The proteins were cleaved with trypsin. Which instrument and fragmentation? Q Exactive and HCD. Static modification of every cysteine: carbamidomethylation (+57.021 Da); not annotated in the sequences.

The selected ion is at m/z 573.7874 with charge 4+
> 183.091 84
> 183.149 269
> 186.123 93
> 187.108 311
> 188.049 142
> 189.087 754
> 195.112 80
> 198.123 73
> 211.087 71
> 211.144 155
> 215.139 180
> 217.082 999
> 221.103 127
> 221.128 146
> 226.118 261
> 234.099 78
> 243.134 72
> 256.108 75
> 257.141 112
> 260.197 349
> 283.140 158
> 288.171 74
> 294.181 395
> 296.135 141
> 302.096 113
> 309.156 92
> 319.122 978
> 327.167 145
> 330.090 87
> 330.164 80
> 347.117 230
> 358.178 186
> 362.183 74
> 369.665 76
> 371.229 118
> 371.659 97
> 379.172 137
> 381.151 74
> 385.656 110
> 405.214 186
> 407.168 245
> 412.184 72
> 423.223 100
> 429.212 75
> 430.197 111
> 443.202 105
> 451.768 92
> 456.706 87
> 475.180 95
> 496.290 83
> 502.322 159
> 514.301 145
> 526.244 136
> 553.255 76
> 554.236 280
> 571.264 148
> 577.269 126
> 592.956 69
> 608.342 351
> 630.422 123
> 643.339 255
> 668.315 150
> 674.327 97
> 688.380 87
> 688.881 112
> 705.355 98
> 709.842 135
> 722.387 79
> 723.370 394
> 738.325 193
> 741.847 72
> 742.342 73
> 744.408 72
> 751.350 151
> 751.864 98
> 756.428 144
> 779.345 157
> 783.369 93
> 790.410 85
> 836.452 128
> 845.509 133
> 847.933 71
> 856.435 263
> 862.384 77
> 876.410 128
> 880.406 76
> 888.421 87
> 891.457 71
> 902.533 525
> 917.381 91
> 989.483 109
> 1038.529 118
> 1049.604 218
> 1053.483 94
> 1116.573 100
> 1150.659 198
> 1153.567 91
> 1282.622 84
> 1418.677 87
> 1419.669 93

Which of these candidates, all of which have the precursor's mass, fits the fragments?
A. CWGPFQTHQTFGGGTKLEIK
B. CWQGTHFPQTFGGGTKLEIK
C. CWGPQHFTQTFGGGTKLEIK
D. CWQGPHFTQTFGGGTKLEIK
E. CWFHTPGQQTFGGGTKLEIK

Candidate B. b and y ion matches: 9 for A, 13 for B, 9 for C, 10 for D and 9 for E.

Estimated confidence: 99%
Peak identities:
  319.12 a2
  902.53 y9
  260.20 y2
  347.12 b2
  1049.60 y10
  1150.66 y11
  502.32 y4
  327.17 internal PQT
  296.14 internal GTH
  845.51 y8
  630.42 y5
  371.23 y3-H2O
  688.88 y13++ 13C
  385.66 b6++
  443.20 internal GTHF
  475.18 b3
  451.77 y9++
  309.16 internal PQT-H2O
  917.38 b7
  688.38 y13++